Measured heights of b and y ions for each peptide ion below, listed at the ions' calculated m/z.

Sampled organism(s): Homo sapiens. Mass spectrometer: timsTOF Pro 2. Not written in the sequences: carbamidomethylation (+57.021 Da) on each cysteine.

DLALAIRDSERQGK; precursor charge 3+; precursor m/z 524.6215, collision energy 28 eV
• 229.118 19 = b2
• 300.155 21 = b3
• 352.688 21 = y6^2
• 413.239 9 = b4
• 488.294 20 = y4
• 542.785 11 = b10^2
• 544.794 15 = y9^2
• 580.313 61 = y10^2
• 636.855 74 = y11^2
• 672.373 100 = y12^2
• 704.369 15 = y6
• 728.915 20 = y13^2
• 819.396 24 = y7

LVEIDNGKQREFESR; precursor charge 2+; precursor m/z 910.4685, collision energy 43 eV
• 951.464 100 = y7
• 997.531 33 = b9
• 1282.675 67 = b11
• 1558.786 19 = b13
• 1645.818 8 = b14

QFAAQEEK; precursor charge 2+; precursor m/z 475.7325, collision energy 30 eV
• 405.198 62 = y3
• 533.257 100 = y4
• 604.294 46 = y5
• 675.310 55 = b6
• 675.331 47 = y6
• 822.399 13 = y7

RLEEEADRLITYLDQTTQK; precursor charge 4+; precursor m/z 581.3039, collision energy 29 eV
• 275.171 44 = y2
• 477.267 42 = y4
• 528.278 46 = b4
• 556.788 39 = b9^2
• 605.325 50 = y5
• 613.330 32 = b10^2
• 657.320 45 = b5
• 663.854 82 = b11^2
• 720.352 100 = y6
• 745.386 58 = b12^2
• 801.928 52 = b13^2
• 833.436 35 = y7
• 833.444 14 = y14^2
• 843.384 7 = b7
• 859.441 44 = b14^2
• 962.487 31 = y16^2
• 996.500 55 = y8
• 1602.849 5 = b13

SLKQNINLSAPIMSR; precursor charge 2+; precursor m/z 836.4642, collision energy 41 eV
• 329.218 42 = b3
• 393.191 100 = y3
• 457.277 48 = b4
• 571.320 37 = b5
• 603.328 43 = y5
• 684.404 44 = b6
• 761.397 40 = y7
• 798.447 35 = b7
• 874.482 6 = y8
• 988.524 46 = y9
• 998.563 30 = b9
• 1069.600 50 = b10
• 1101.609 35 = y10
• 1215.651 30 = y11
• 1343.710 43 = y12

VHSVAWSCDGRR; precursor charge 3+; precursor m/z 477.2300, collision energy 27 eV
• 237.135 14 = b2
• 324.167 12 = b3
• 375.669 30 = y6^2
• 388.242 14 = y3
• 468.709 24 = y7^2
• 494.272 18 = b5
• 503.268 42 = y4
• 504.227 25 = y8^2
• 553.762 22 = y9^2
• 597.278 100 = y10^2
• 665.807 21 = y11^2
• 680.352 13 = b6
• 1007.448 8 = y8

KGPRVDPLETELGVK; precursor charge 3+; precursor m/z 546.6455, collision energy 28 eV
• 327.190 73 = b6^2
• 375.716 45 = b7^2
• 416.287 22 = y4
• 496.780 31 = b9^2
• 547.304 49 = b10^2
• 611.825 30 = b11^2
• 646.377 100 = y6
• 653.373 24 = b6
• 678.380 36 = y12^2
• 696.878 55 = b13^2
• 750.426 29 = b7
• 755.417 35 = y14^2
• 775.420 28 = y7
• 863.510 18 = b8
• 888.504 37 = y8
• 985.556 27 = y9